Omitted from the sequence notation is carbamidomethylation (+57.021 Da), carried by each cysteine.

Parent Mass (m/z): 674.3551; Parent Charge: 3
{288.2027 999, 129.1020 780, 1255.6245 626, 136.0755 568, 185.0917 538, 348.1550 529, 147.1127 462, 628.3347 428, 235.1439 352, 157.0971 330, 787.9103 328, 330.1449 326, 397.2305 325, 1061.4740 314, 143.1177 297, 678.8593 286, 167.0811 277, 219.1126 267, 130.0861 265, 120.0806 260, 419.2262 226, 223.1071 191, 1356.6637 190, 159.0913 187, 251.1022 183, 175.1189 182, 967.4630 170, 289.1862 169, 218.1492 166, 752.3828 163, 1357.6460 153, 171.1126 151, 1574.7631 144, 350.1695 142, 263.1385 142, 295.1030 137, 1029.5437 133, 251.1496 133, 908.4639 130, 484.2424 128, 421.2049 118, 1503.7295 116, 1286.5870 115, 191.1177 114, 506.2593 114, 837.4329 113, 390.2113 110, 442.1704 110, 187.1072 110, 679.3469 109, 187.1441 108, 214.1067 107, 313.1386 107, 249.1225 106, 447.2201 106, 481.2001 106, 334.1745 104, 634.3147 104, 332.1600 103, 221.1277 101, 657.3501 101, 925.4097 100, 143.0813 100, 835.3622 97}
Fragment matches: y1 (147.1127), y2 (218.1492), y3 (289.1862), y12^2+ (628.3347), y13^2+ (678.8593), y15^2+ (787.9103), b2 (185.0917), b3 (348.1550), b4 (447.2201), y1-H2O (129.1020), y1-NH3 (130.0861), b2-H2O (167.0811), b3-H2O (330.1449), a2 (157.0971), a4 (419.2262), SYV-H2O internal (332.1600), YVA internal (334.1745), SYV internal (350.1695), SYVA internal (421.2049), imm(F) (120.0806), imm(Y) (136.0755)
Match: PSYVAFTPEGERLIGDAAK, 99%
Modifications: none | Formula: C91H141N23O29 | Mass error: +8.4 ppm | Stretches of unproven order: P1-S2, A5-F6, P8-D16

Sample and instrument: Sample species: Homo sapiens. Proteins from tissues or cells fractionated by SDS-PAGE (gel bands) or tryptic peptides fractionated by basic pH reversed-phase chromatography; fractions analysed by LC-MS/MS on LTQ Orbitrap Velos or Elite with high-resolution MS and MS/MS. Sample conditions: clinical group: histologically normal; time: fetal; material: liver; extract: basic reversed-phase peptide fractionation; method: basic reversed-phase fractionation, LTQ Orbitrap Elite; fraction: 31. Fragmentation | HCD.